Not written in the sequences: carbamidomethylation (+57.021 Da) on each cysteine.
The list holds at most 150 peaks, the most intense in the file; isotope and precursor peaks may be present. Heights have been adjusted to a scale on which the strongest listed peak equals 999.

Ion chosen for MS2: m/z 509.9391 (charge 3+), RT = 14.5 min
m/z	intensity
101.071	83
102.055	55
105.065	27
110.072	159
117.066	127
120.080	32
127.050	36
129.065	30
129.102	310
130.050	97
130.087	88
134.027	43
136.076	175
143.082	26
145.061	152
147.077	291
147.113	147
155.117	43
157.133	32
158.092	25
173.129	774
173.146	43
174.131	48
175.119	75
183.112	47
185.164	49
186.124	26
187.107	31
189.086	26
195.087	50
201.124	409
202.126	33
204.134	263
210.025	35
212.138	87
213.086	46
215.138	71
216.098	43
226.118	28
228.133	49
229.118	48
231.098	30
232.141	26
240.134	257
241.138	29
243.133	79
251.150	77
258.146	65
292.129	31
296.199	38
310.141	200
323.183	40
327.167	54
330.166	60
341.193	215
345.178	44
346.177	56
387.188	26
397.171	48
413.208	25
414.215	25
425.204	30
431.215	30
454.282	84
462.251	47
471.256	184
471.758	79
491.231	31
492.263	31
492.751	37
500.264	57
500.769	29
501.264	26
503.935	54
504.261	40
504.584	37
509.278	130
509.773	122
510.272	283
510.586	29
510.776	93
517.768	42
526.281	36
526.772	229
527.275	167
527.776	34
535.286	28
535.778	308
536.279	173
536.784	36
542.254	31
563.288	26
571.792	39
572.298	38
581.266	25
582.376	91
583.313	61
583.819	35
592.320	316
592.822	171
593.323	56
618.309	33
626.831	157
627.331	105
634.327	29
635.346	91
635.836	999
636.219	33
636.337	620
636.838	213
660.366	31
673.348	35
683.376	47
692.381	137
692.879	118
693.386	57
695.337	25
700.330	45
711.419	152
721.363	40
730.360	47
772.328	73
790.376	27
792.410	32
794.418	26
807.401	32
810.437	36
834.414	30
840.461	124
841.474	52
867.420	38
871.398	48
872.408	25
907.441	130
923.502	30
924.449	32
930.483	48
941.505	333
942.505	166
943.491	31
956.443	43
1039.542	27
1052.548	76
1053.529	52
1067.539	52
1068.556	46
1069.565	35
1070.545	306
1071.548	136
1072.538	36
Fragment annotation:
ion	m/z
y1	147.113
y2	204.134
y3	341.193
y4	454.282
y5	582.376
y6	711.419
y7	840.461
y8	941.505
y8^2+	471.256
y9	1070.545
y9^2+	535.778
y10^2+	592.320
y11^2+	635.836
y12^2+	692.381
b2	145.061
b3	258.146
b4	345.178
y1-H2O	129.102
y1-NH3	130.087
y2-H2O	186.124
y2-NH3	187.107
y3-H2O	323.183
y8-H2O	923.502
y8-H2O^2+	462.251
y9-H2O	1052.548
y9-NH3	1053.529
y9-H2O^2+	526.772
y10-H2O^2+	583.313
y11-H2O^2+	626.831
y12-H2O^2+	683.376
b2-H2O	127.050
b3-H2O	240.134
b4-H2O	327.167
a2	117.066
precursor-H2O^3+	503.935
precursor-NH3^3+	504.261
internal-SI-CO	173.129
internal-SI-H2O	183.112
internal-HG	195.087
internal-SI	201.124
internal-Q(deam)T-H2O	213.086
internal-IQ(deam)-CO	215.138
internal-Q(deam)T	231.098
internal-IQ(deam)	243.133
internal-IH	251.150
internal-SIQ(deam)	330.166
internal-EEK	387.188
internal-SIQ(deam)T	431.215
imm E	102.055
imm H	110.072
internal-SI-CO 13C	174.131
internal-SI 13C	202.126
b3-H2O 13C	241.138
y8^2+ 13C	471.758
y9-H2O^2+ 13C	527.275
y9-H2O^2+ 13C2	527.776
y9^2+ 13C	536.279
y9^2+ 13C2	536.784
y10-H2O^2+ 13C	583.819
y10^2+ 13C	592.822
y10^2+ 13C2	593.323
y11-H2O^2+ 13C	627.331
y11^2+ 13C	636.337
y11^2+ 13C2	636.838
y12^2+ 13C	692.879
y12^2+ 13C2	693.386
y8 13C	942.505
y9 13C	1071.548
Interpretation: GSISIQ(deam)TEEKIHGK
Match confidence: 99%
Other possibilities: none
Mods: deamidation on Q6
Elemental formula: C65H110N18O24
Theoretical neutral mass: 1526.7940 Da
Precursor error: +0.9 ppm
Share of listed intensity explained: 69%
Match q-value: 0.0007
Protein match: Semenogelin-2 (SEMG2, Q02383)
Species: Homo sapiens
Measured neutral mass: 1526.795 Da

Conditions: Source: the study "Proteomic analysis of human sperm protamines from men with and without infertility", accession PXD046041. organism=Homo sapiens. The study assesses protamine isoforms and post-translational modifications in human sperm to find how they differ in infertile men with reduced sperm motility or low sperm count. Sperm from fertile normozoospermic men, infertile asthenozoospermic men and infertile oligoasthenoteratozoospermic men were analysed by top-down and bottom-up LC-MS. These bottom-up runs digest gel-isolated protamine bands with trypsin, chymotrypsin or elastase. Peptides were generated by digestion with trypsin. These spectra were measured on Orbitrap Fusion Lumos.